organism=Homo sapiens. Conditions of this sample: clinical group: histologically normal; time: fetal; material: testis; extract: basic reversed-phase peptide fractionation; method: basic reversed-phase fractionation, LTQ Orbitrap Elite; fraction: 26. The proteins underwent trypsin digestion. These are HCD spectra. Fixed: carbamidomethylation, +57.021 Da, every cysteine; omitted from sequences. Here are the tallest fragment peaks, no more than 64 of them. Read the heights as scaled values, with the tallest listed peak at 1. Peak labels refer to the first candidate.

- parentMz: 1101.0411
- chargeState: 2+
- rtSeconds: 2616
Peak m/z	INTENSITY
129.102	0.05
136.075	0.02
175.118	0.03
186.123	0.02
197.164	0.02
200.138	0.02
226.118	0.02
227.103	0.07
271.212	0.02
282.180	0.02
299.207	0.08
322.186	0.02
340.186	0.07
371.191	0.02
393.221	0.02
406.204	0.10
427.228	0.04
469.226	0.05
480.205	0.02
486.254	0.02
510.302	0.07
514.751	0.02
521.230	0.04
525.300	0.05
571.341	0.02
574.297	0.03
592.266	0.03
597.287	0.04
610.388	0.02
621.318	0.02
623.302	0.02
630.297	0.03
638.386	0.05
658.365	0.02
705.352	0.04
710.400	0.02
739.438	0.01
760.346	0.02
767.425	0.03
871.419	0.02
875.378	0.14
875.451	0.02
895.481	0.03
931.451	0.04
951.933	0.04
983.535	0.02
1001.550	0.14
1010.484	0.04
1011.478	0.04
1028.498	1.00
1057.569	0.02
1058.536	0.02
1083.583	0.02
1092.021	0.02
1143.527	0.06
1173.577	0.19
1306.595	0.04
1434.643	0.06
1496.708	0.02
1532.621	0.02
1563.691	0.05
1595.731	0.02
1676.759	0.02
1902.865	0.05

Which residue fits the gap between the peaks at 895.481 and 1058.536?
Spacing 163.055 -> tyrosine (Y), residue mass 163.063.

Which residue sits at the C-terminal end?
R, that is, arginine.

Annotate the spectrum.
{"y1+ +R": 175.118, "y4+ +SSG": 406.204, "y5+ +D": 521.230, "y6+ +A": 592.266, "y7+ +L": 705.352, "y9+ +PE": 931.451, "y10+ +P": 1028.498, "y10++": 514.751, "y11+ +D": 1143.527, "y12+ +Y": 1306.595, "y13+ +Q": 1434.643, "y14+ +E": 1563.691, "y15+ +L": 1676.759, "y17+ +PE": 1902.865, "y17++": 951.933, "b2+ +KG": 186.123, "b3+ +I": 299.207, "b5+ +PE": 525.300, "b6+ +L": 638.386, "b7+ +E": 767.425, "b8+ +Q": 895.481, "b9+ +Y": 1058.536, "b10+ +D": 1173.577, "b13+ +PPE": 1496.708, "y10-H2O+": 1010.484, "y10-NH3+": 1011.478, "b3-NH3+": 282.180, "a3+": 271.212, "a6+": 610.388, "a7+": 739.438, "precursor-H2O++": 1092.021, "int. PE": 227.103, "int. IPE": 340.186, "int. LEQ": 371.191, "int. PELE": 469.226, "int. PELEQ": 597.287, "int. PPELAD": 623.302, "int. PELEQY": 760.346, "Y immonium": 136.075}

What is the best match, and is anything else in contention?
#1 KGIPELEQYDPPELADSSGR, probability 0.99